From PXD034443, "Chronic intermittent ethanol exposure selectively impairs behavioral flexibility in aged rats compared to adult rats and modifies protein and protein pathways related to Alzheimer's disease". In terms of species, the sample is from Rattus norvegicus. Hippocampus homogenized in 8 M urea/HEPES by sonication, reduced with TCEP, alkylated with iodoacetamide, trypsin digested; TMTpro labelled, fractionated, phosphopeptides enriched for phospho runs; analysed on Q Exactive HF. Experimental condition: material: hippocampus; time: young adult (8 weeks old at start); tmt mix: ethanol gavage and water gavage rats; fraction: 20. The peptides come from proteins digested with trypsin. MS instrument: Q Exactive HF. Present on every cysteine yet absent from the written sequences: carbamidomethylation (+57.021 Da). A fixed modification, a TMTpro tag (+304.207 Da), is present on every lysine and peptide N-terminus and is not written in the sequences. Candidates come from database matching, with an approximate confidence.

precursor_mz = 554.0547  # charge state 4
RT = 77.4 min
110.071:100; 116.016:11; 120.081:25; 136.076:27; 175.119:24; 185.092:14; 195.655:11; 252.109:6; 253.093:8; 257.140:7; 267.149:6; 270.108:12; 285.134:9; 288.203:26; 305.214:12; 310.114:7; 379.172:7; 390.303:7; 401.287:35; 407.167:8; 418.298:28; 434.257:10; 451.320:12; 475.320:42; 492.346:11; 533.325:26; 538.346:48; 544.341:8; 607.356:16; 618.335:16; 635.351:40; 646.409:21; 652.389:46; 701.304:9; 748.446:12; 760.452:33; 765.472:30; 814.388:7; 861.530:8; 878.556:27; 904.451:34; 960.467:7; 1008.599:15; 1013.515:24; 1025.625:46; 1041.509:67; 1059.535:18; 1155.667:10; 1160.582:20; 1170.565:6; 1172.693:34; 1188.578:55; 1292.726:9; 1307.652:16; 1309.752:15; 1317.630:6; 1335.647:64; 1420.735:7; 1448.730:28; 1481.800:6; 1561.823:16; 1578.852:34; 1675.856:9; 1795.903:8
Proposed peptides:
#1 IGCPGDHFFLLNHILR (prob. 99%)
Molecular formula: C96[13C]7H158N26[15N]2O24S
Monoisotopic mass: 2212.1900 Da
Precursor mass error: -0.1 ppm
Cleavages seen: 14 of 15
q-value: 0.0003
Order taken from the database: G5-D6
Identified fragments: 110.071 [immonium H]; 120.081 [immonium F]; 175.119 [y1]; 252.109 [internal NH]; 253.093 [internal DH]; 257.140 [internal HF-CO]; 270.108 [internal PGD]; 285.134 [internal HF]; 288.203 [y2]; 305.214 [whole tag]; 310.114 [internal GDH]; 390.303 [a1]; 401.287 [y3]; 407.167 [internal PGDH]; 418.298 [b1]; 475.320 [b2]; 538.346 [y4]; 607.356 [a3]; 635.351 [b3]; 652.389 [y5]; 701.304 [internal PGDHFF]; 748.446 [y6-NH3]; 765.472 [y6]; 861.530 [y7-NH3]; 878.556 [y7]; 904.451 [b6]; 1008.599 [y8-NH3]; 1013.515 [a7]; 1025.625 [y8]; 1041.509 [b7]; 1155.667 [y9-NH3]; 1160.582 [a8]; 1170.565 [b8-H2O]; 1172.693 [y9]; 1188.578 [b8]; 1292.726 [y10-NH3]; 1307.652 [a9]; 1309.752 [y10]; 1317.630 [b9-H2O]; 1335.647 [b9]; 1420.735 [a10]; 1448.730 [b10]; 1481.800 [y12]; 1561.823 [b11]; 1578.852 [y13]; 1675.856 [b12]; 1795.903 [y15]